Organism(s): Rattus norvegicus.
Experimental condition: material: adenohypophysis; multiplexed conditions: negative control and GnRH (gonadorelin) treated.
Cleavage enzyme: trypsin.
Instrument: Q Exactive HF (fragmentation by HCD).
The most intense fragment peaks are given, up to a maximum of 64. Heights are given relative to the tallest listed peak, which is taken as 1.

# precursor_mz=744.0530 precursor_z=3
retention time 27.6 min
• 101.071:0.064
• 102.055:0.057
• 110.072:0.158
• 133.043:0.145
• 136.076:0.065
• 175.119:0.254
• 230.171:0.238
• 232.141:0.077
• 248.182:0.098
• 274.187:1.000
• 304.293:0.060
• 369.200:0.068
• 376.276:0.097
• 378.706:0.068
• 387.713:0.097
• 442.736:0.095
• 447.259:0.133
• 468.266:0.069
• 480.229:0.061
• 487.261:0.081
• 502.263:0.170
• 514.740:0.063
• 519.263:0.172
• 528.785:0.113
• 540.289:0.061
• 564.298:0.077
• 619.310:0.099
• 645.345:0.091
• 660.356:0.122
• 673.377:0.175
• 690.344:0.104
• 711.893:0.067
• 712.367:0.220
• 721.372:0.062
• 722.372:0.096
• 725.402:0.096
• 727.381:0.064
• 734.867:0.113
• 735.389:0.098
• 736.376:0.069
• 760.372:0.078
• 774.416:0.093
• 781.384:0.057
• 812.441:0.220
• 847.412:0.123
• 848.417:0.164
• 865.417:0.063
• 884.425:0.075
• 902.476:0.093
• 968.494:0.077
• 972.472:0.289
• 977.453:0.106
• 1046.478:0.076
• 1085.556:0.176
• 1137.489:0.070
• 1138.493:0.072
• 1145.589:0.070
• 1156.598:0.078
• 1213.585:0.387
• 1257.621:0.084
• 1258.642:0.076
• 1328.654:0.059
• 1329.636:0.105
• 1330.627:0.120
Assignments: 175.119 [y1], 232.141 [y2], 369.200 [y3], 468.266 [y4], 725.402 [y7], 812.441 [y8], 972.472 [y9], 1085.556 [y10], 1156.598 [y11], 1257.621 [y12], 1328.654 [y13], 673.377 [b4], 774.416 [b5], 902.476 [b6], 1145.589 [b9], 101.071 [imm. Q], 102.055 [imm. E], 110.072 [imm. H], 133.043 [imm. C(cam)], 230.171 [tag ion]
ID: (tmt)-LSENTQATALC(cam)SGTVVHGR (very strong)
Error: -0.1 ppm | Bond coverage: 13 of 18 | Protein match: Sentrin-specific protease 6 (Senp6, F1LU78) | Protein's organism: Rattus norvegicus | Order not shown by the fragments: L1-N4, G13-V15